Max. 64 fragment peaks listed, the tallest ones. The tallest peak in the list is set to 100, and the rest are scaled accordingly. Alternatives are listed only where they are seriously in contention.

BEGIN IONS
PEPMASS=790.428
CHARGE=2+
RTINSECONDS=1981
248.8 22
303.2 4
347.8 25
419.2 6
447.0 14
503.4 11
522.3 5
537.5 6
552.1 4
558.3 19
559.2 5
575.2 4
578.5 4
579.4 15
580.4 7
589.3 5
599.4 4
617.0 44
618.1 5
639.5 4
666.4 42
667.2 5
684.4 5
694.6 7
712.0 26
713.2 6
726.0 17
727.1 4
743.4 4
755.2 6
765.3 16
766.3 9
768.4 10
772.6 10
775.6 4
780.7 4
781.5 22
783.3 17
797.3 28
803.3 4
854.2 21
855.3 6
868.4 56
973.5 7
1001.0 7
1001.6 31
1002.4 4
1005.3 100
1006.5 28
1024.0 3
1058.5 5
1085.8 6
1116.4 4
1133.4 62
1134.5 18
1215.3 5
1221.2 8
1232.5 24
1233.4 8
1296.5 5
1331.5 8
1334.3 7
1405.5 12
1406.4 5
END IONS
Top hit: TFVVQHAAFGYIAR (0.99)
Modifications: none
Intensity explained: 81%
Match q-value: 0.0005
Precursor neutral mass: 1578.841 Da
Fragment ions:
  248.8 b2
  347.8 b3
  419.2 a4
  447.0 b4
  503.4 y9^2
  522.3 y4
  575.2 b5
  617.0 y11^2
  666.4 y12^2
  712.0 b6
  713.2 b6+i
  726.0 y6
  727.1 y6+i
  755.2 a7
  765.3 b7-H2O
  766.3 b7-H2O+i
  781.5 precursor-H2O^2
  783.3 b7
  797.3 y7
  854.2 b8
  855.3 b8+i
  868.4 y8
  1001.6 b9
  1002.4 b9+i
  1005.3 y9
  1006.5 y9+i
  1058.5 b10
  1116.4 y10-NH3
  1133.4 y10
  1134.5 y10+i
  1221.2 b11
  1232.5 y11
  1233.4 y11+i
  1331.5 y12
  1334.3 b12
  1405.5 b13
  1406.4 b13+i

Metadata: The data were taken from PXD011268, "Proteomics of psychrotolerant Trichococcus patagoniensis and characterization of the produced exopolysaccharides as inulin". The sample under study is from Trichococcus patagoniensis. The study examines cold adaptation in the psychrotolerant bacterium Trichococcus patagoniensis, which grows best at 30 °C but can grow below 0 °C and produces exopolysaccharide in the cold. Proteomes of cells grown at 0 °C and 30 °C were compared in quadruplicate cultures. Each sample was split into 4 gel slices, and the exopolysaccharide was characterised. Experimental condition: strain: DSM 18806T; material: cells; treatment: growth at 30 °C; extract: French press lysate, in-gel tryptic digest; fraction: gel slice b. The protease used was trypsin. Fragmentation was carried out by CID, with LTQ Orbitrap as the instrument. Low-resolution MS/MS; allow 0.5 m/z on fragment masses.